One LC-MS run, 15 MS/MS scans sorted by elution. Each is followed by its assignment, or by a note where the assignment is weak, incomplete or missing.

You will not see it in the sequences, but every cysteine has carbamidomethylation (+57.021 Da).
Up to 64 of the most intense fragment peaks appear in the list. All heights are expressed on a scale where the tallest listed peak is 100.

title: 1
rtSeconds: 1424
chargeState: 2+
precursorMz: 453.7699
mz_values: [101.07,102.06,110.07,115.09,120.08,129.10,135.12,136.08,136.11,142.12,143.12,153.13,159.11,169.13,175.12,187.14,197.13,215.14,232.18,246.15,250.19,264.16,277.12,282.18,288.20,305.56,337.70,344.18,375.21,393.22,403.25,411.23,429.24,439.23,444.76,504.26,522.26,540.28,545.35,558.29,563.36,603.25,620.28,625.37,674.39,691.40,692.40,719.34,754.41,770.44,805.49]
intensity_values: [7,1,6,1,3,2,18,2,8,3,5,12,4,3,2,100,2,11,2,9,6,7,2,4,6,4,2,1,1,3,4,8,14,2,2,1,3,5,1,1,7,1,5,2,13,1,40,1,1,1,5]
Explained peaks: imm. E 102.06 | imm. F 120.08 | y1-H2O 135.12 | y1-NH3 136.11 | y1 153.13 | a2 187.14 | b2-H2O 197.13 | b2 215.14 | y2-H2O 264.16 | internal FE 277.12 | y2 282.18 | y5-H2O++ 337.70 | b3 344.18 | y6++ 403.25 | y3-H2O 411.23 | y3 429.24 | precursor-H2O++ 444.76 | internal EK(+6)FE 540.28 | y4-H2O 545.35 | y4 563.36 | b5 625.37 | y5-H2O 674.39 | y5 692.40 | b6 754.41 | y6 805.49
Proposed sequence: TIEK(+6)FEK(+6), 99%

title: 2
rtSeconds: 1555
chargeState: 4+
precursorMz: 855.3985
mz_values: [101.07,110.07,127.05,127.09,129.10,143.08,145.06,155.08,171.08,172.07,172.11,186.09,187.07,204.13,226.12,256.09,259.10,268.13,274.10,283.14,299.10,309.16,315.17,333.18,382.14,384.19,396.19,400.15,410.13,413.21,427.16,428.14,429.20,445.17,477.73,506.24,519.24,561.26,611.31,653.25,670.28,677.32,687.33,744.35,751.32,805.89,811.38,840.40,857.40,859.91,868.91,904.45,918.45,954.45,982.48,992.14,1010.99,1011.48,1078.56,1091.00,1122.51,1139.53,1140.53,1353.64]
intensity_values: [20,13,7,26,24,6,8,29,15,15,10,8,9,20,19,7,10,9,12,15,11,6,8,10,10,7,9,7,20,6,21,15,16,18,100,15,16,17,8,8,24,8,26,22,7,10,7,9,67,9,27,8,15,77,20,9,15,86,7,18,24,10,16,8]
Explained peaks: imm. Q 101.07 | internal SG-H2O 127.05 | internal PG-CO 127.09 | y1-H2O 129.10 | internal P(ox)G-CO 143.08 | internal SG 145.06 | internal PG 155.08 | internal P(ox)G 171.08 | b2 172.07 | internal QG 186.09 | internal GE 187.07 | y2 204.13 | internal PGA 226.12 | internal SGE-H2O 256.09 | b3 259.10 | internal GPP(ox) 268.13 | internal SGE 274.10 | internal QGP 283.14 | b4-NH3 299.10 | y3-H2O 315.17 | y3 333.18 | internal QGPP(ox) 396.19 | b5-H2O 427.16 | b5-NH3 428.14 | y9++ 429.20 | b5 445.17 | y10++ 477.73 | y11++ 506.24 | y5 519.24 | y12-H2O++ 561.26 | b8-NH3 653.25 | b8 670.28 | y7 687.33 | y8 744.35 | y9 857.40 | y10 954.45 | y33+++ 992.14 | y11 1011.48 | b25++ 1091.00 | y12-NH3 1122.51 | y12 1139.53 | b26++ 1140.53
Proposed sequence: GNSGEPGAPGNKGDTGAKGEP(ox)GATGVQGPP(ox)GPAGEEGK, 15%; alternatively GNSGEPGAP(ox)GNKGDTGAKGEPGATGVQGPP(ox)GPAGEEGK, 15%
Localization is not certain.

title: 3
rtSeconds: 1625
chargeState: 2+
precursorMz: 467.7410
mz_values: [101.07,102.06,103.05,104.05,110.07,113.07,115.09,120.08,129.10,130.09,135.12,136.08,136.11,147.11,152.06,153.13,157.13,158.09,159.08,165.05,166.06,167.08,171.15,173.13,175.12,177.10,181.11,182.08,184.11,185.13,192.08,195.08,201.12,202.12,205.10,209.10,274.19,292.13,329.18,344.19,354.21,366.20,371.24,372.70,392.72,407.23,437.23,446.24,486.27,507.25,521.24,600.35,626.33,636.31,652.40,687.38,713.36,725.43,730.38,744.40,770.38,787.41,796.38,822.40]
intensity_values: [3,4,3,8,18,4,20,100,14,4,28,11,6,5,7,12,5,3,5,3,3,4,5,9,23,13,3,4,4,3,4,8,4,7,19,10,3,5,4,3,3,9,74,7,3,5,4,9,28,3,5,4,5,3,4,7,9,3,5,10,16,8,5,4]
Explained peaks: imm. F 120.08 | y1-NH3 158.09 | y1 175.12 | a2 177.10 | b2 205.10 | y2 274.19 | b3 292.13 | y3-NH3 354.21 | y3 371.24 | y4 486.27 | y5-NH3 626.33 | y6-NH3 713.36 | y6 730.38 | y7-NH3 770.38 | y7 787.41
Proposed sequence: FGSR(cit)DPVR, 90%

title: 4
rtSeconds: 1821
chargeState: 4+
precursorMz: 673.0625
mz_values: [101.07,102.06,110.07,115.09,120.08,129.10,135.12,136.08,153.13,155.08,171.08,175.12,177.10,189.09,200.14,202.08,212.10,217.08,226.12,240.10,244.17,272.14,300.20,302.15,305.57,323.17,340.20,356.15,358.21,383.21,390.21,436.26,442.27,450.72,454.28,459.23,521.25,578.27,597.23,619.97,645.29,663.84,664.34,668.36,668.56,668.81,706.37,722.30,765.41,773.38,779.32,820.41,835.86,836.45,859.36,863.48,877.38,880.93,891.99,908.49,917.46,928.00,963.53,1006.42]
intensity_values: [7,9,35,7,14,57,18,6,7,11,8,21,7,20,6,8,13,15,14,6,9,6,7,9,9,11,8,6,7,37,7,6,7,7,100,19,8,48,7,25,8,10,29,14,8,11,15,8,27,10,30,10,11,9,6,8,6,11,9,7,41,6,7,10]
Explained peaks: imm. Q 101.07 | imm. E 102.06 | imm. H 110.07 | imm. F 120.08 | imm. Y 136.08 | y1 175.12 | a2 189.09 | b2 217.08 | internal PNK 340.20 | y3 390.21 | y8-NH3++ 450.72 | y8++ 459.23 | y4 521.25 | y5 578.27 | b5 597.23 | precursor-NH3++++ 668.56 | precursor-NH3++++ iso1 668.81 | y6 706.37 | b12++ 722.30 | y14++ 773.38 | b13++ 779.32 | y7 820.41 | b14++ 835.86 | b7 859.36 | b15-H2O++ 877.38 | y8 917.46 | b8 1006.42
Proposed sequence: SEENHYVFHGQN(deam)NLTPNKGMSQR at M+1, 60%; alternatively SEENHYVFHGQ(deam)NNLTPNKGMSQR at M+1, 15%; alternatively SEENHYVFHGQNN(deam)LTPNKGMSQR at M+1, 10%

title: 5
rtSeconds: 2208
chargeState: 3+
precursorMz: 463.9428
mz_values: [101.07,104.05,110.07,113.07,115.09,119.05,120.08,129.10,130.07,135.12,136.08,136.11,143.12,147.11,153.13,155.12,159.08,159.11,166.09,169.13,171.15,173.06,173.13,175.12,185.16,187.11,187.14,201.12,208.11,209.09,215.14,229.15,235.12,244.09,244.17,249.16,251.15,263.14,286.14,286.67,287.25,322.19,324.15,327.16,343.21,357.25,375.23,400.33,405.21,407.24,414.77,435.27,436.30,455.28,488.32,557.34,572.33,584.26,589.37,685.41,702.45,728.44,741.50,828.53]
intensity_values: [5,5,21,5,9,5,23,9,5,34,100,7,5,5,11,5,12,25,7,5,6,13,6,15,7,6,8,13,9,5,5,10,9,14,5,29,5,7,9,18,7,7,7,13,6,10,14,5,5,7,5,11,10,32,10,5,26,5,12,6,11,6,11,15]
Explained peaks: imm. Q 101.07 | y1-H2O 135.12 | imm. Y 136.08 | y1-NH3 136.11 | y1 153.13 | a2 249.16 | internal LGD 286.14 | y2 287.25 | y3 400.33 | y8++ 414.77 | y11++ 557.34 | y7 741.50 | y8 828.53
Proposed sequence: YLGDLSGGQVLK(+6)K(+6), 85%

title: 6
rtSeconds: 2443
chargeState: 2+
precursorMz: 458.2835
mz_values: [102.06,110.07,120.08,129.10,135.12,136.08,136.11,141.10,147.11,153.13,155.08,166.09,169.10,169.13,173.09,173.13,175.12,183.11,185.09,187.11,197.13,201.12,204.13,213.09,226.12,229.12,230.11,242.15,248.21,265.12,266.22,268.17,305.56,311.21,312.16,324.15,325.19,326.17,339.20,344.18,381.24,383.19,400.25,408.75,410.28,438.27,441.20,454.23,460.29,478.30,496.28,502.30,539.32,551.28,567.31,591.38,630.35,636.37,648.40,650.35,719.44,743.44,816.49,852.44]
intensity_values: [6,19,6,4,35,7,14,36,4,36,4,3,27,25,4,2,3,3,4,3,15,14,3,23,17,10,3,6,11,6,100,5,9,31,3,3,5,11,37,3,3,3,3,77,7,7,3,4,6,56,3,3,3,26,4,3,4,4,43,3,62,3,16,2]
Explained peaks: y1-H2O 135.12 | y1-NH3 136.11 | internal PA-CO 141.10 | y1 153.13 | internal PA 169.10 | a2 169.13 | internal PD-CO 185.09 | b2 197.13 | internal DL-CO 201.12 | internal PD 213.09 | internal PAG 226.12 | internal DL 229.12 | internal AGL 242.15 | y2-H2O 248.21 | y2 266.22 | b3 268.17 | b4 325.19 | internal LPD 326.17 | internal PAGL 339.20 | y3 381.24 | internal GLPD 383.19 | y8++ 408.75 | a5 410.28 | b5 438.27 | y4-H2O 460.29 | y4 478.30 | internal PAGLPD 551.28 | y5 591.38 | y6 648.40 | b7 650.35 | y7 719.44 | y8 816.49
Proposed sequence: VPAGLPDLK(+6), 99%

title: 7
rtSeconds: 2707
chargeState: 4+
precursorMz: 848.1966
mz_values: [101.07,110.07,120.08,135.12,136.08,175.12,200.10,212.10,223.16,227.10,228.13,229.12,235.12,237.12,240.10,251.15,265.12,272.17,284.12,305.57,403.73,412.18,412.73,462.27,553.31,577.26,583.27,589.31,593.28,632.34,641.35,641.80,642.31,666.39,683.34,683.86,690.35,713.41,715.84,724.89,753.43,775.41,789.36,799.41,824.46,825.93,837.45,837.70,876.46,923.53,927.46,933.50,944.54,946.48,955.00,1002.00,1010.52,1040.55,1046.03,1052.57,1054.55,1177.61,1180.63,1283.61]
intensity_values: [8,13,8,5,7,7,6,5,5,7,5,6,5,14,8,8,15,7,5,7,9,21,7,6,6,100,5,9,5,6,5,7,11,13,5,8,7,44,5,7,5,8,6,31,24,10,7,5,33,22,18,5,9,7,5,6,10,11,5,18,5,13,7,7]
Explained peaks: imm. Q 101.07 | imm. H 110.07 | b2-NH3++ 120.08 | y1 175.12 | internal AQ 200.10 | internal HI-CO 223.16 | internal EP 227.10 | internal VE 229.12 | internal HI 251.15 | b8-H2O++ 403.73 | b8++ 412.73 | b9++ 462.27 | b5 553.31 | y10++ 589.31 | b12-H2O++ 632.34 | b6 666.39 | y13++ 724.89 | b7 753.43 | y14++ 775.41 | y7 799.41 | b8 824.46 | y15++ 825.93 | y16++ 876.46 | b9 923.53 | y8 927.46 | y18-NH3++ 1010.52 | y9 1040.55 | y19-NH3++ 1046.03 | b10 1052.57 | y19++ 1054.55 | y10 1177.61 | b11 1180.63
Proposed sequence: VREPAISAVEQTAQ(deam)RTTTTAVHIQPAQEQAR at M+1, 60%; alternatively VREPAISAVEQTAQRTTTTAVHIQPAQEQAR at M+2, 25%
The extra dalton could be deamidation or an isotope peak.

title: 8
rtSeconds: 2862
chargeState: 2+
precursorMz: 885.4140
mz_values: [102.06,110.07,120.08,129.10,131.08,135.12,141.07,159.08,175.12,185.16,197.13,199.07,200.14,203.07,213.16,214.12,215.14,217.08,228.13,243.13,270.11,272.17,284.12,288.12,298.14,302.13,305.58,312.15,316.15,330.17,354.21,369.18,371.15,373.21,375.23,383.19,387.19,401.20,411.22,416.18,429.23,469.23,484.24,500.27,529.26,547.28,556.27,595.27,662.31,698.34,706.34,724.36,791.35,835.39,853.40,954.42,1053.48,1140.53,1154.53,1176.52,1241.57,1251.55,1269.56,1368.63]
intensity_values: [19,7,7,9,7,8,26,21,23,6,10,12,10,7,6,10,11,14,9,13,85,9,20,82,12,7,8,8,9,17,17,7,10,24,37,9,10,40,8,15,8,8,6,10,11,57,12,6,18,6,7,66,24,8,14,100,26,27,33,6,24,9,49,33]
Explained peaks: imm. E 102.06 | y1-H2O 135.12 | b2 203.07 | b3-H2O 284.12 | b3 302.13 | y4 354.21 | b4 416.18 | y5 469.23 | b5 529.26 | y6 556.27 | y8-H2O 706.34 | y8 724.36 | y9-H2O 835.39 | y9 853.40 | y11 1140.53 | y12 1241.57
Proposed sequence: DSVNLTWTEPASDGGSK(+6), 99%

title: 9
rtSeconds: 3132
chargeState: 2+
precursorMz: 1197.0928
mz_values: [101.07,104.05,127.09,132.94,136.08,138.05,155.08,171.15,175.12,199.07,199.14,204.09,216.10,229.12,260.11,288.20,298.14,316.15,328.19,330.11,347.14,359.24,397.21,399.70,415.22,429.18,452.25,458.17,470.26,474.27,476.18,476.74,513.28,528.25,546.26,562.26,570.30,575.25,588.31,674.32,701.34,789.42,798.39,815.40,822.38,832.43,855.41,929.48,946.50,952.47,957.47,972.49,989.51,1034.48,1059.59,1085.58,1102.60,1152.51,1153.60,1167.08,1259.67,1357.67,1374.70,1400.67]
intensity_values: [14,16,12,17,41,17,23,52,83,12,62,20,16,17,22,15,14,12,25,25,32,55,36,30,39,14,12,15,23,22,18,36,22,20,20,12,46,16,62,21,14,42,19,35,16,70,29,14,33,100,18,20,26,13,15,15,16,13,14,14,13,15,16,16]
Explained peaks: imm. Q 101.07 | imm. M 104.05 | y1 175.12 | y2 288.20 | y3 359.24 | b5-H2O 528.25 | b5 546.26 | b6 674.32 | b9-H2O 957.47 | y9-NH3 1085.58 | y9 1102.60 | y12-NH3 1400.67
Proposed sequence: MVDSLQTSLDAETRSRNEALR at M+1, 85%

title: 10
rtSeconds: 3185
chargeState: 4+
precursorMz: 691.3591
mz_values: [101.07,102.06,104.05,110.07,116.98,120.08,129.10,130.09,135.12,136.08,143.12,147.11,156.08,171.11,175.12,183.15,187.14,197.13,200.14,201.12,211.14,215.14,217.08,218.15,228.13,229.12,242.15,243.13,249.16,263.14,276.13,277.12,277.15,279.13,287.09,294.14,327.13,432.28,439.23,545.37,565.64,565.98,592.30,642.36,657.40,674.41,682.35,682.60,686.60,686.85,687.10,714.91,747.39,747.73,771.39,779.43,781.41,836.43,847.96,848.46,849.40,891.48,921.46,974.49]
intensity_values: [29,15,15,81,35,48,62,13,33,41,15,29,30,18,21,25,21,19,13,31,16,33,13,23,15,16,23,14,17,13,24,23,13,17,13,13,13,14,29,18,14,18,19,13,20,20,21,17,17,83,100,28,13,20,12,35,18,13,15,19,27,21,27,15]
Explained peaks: a1 101.07 | imm. E 102.06 | imm. H 110.07 | y1 175.12 | y15+++ 565.64 | y15+++ iso1 565.98 | y12++ 657.40 | precursor-H2O++++ 686.60 | precursor-NH3++++ 686.85 | precursor-NH3++++ iso1 687.10 | y13++ 714.91 | y22+++ 747.39 | y22+++ iso1 747.73 | y14++ 779.43 | y15++ 847.96 | y15++ iso1 848.46 | y16++ 891.48
Proposed sequence: QGAAGHGGGSSLSHEDALSLLEGLVSRR at M+1, 90%

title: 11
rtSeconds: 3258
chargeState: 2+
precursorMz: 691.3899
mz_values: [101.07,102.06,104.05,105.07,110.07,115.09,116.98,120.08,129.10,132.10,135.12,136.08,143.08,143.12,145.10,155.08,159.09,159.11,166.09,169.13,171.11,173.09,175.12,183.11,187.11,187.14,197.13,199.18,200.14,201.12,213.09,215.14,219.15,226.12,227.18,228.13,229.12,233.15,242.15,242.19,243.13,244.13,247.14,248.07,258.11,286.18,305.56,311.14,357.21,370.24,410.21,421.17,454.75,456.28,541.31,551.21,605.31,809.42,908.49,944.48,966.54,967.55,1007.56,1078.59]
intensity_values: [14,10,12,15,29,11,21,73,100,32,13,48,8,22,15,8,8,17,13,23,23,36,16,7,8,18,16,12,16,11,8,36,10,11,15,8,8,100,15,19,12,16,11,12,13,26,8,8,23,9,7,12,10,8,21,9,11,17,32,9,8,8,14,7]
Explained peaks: imm. Q 101.07 | imm. E 102.06 | imm. F 120.08 | y1 132.10 | imm. Y 136.08 | y2-H2O 215.14 | internal AAT-H2O 226.12 | y2 233.15 | internal VAA 242.15 | b2 242.19 | internal AAT 244.13 | y3-H2O 286.18 | y4-H2O 357.21 | b3 370.24 | internal YFV 410.21 | internal QEY 421.17 | b7++ 454.75 | y5-H2O 456.28 | b6 809.42 | b7 908.49 | b8 1007.56 | b9 1078.59
Proposed sequence: LKQEYFVVAATL, 99%

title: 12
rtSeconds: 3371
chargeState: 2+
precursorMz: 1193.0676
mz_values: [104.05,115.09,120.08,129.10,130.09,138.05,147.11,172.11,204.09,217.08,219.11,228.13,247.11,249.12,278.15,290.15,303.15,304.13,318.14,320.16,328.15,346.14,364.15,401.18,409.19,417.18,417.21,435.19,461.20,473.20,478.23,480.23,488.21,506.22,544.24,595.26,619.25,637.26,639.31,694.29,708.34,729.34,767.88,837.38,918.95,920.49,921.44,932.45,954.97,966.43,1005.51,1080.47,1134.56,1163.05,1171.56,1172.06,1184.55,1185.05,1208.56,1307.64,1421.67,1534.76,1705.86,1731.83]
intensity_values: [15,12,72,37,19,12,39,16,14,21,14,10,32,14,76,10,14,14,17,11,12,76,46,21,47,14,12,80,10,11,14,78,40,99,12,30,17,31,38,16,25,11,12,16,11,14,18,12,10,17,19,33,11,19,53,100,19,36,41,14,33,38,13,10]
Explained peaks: imm. M 104.05 | imm. F 120.08 | y1-H2O 129.10 | y1-NH3 130.09 | y1 147.11 | b2 217.08 | internal FA 219.11 | internal LN 228.13 | internal TF 249.12 | y2 278.15 | internal FAA 290.15 | internal TFA 320.16 | b3-H2O 346.14 | b3 364.15 | y3 409.19 | b4-H2O 417.18 | b4 435.19 | a5 478.23 | y4 480.23 | b5-H2O 488.21 | b5 506.22 | y5 595.26 | b6-H2O 619.25 | b6 637.26 | b7 694.29 | y6 708.34 | y13++ 767.88 | y7 837.38 | y8 966.43 | y9 1080.47 | precursor-NH3++ 1184.55 | precursor-NH3++ iso1 1185.05 | y10 1208.56 | y11 1307.64 | y12 1421.67 | y13 1534.76 | y15-NH3 1731.83
Proposed sequence: DTFAAMGR(cit)LNVKNEELDAMMK, 90%

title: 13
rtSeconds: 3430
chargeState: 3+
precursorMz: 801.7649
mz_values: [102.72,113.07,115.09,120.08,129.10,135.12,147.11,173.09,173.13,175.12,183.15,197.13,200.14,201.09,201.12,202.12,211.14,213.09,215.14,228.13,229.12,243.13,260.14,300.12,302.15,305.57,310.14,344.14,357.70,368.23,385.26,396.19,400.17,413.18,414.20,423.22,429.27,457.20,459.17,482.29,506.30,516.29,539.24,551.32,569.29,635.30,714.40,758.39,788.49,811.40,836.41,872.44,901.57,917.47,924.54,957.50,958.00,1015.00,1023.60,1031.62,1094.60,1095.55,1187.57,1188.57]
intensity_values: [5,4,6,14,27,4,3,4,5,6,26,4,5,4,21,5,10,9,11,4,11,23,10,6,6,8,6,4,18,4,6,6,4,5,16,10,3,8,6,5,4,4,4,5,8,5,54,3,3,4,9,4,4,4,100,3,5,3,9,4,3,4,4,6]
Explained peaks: y1 175.12 | a2 215.14 | b2 243.13 | internal PDS 300.12 | internal PPD 310.14 | y6++ 357.70 | y3-NH3 368.23 | y3 385.26 | internal PPDI 423.22 | y4 516.29 | internal PPDIPD 635.30 | y6 714.40 | b7 811.40 | y8 924.54 | y9 1023.60
Proposed sequence: LEMKPPDIPDSRVPIPTMPIR at M+1, 90%

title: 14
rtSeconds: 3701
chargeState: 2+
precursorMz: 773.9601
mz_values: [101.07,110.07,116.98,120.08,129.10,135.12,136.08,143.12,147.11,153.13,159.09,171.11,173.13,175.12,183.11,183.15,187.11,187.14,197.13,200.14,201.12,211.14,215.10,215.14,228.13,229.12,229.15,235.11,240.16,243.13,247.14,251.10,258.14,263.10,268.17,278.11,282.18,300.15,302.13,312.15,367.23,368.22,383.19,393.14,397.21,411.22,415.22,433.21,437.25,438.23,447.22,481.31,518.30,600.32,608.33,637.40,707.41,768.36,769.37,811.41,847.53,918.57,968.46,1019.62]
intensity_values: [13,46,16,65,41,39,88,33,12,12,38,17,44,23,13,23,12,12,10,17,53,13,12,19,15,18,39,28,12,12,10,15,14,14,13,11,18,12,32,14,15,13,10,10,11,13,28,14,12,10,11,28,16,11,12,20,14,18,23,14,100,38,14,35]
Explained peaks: imm. Q 101.07 | y1-H2O 135.12 | y1 153.13 | a2 173.13 | b2-H2O 183.11 | b2 201.12 | y2 240.16 | internal PLG 268.17 | b3-H2O 282.18 | internal SVD 302.13 | y7-NH3++ 367.23 | y3 368.22 | b4-H2O 397.21 | b4 415.22 | y4 481.31 | y6 637.40 | y8 847.53 | y9 918.57 | y10 1019.62
Proposed sequence: LSVDLTAPLGVLQSK(+6), 99%

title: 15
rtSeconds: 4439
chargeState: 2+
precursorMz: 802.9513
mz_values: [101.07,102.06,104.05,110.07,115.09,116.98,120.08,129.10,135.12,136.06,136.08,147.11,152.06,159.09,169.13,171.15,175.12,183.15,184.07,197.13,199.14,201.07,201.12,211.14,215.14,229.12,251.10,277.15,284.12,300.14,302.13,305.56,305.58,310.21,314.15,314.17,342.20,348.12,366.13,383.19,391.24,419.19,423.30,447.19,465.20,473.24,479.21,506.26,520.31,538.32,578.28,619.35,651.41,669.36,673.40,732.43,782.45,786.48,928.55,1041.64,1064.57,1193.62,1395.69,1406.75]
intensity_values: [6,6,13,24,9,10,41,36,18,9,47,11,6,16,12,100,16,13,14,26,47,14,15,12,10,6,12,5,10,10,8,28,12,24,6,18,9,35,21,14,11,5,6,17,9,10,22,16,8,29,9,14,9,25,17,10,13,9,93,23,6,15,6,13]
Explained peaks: imm. M 104.05 | y1-H2O 129.10 | imm. Y 136.08 | y1 147.11 | a2 171.15 | b2 199.14 | internal VDS-H2O 284.12 | internal VDS 302.13 | internal LPV 310.21 | b3 314.17 | internal ILD 342.20 | internal DSY-H2O 348.12 | internal DSY 366.13 | b4-H2O 383.19 | y3 391.24 | internal LPVI 423.30 | internal VDSY 465.20 | internal ILDM 473.24 | internal DSYL 479.21 | y4 506.26 | internal PVILD 538.32 | y5 619.35 | internal PVILDM 669.36 | y6 732.43 | y8 928.55 | y9 1041.64 | y12 1406.75
Proposed sequence: VVDSYLPVILDMIK, 99%

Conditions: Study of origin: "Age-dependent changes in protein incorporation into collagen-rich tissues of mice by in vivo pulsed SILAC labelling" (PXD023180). Organism(s): Mus musculus. Sample conditions: treatment: pulsed SILAC heavy lysine diet. The proteins underwent trypsin digestion. Tandem mass spectra were obtained by HCD.